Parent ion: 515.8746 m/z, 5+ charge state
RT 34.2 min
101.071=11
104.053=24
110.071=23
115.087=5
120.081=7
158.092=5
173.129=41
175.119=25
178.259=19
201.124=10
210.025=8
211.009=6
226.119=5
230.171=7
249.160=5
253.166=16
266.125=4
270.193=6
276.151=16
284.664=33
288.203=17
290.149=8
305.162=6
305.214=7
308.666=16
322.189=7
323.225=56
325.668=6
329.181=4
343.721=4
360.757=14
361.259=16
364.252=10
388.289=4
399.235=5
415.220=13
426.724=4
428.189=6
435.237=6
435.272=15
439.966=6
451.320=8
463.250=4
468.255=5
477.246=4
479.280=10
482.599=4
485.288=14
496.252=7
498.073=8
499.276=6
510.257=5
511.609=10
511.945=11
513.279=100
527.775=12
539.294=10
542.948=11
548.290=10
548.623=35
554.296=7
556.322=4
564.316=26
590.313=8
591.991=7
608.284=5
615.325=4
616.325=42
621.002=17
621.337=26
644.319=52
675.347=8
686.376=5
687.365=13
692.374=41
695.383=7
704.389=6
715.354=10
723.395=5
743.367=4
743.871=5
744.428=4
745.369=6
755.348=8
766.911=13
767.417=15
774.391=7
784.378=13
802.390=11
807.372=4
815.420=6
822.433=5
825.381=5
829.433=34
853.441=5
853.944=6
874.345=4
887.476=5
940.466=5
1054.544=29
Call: (tmtpro)-IRENMASLQSSPQHQELFR (0.90)
Formula: C104[13C]7H180N32[15N]2O34S
Monoisotopic mass: 2574.3297 Da
Mass error: +2.7 ppm
Backbone bonds with an ion: 7 of 18
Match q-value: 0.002
Observed mass: 2574.337 Da
Residues whose order the peaks leave open: I1-S11, P12-Q13
Fragment annotation: {"y5": 692.374, "y6": 829.433, "y8": 1054.544, "y4": 564.316, "y1": 175.119, "immonium M": 104.053, "immonium H": 110.071, "y3": 435.272, "y6²⁺": 415.220, "y8²⁺": 527.775, "immonium Q": 101.071, "y5-NH3": 675.347, "y2": 322.189, "immonium F": 120.081, "tag ion": 305.214, "y2-NH3": 305.162, "y1-NH3": 158.092, "y7-NH3": 940.466, "int. SLQ": 329.181}

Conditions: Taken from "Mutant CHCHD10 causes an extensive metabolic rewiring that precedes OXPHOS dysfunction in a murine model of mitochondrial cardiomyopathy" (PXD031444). Source species: Mus musculus. Recorded for this sample: material: heart. Digested with trypsin. Instrument: Orbitrap Fusion Lumos; fragmentation: HCD.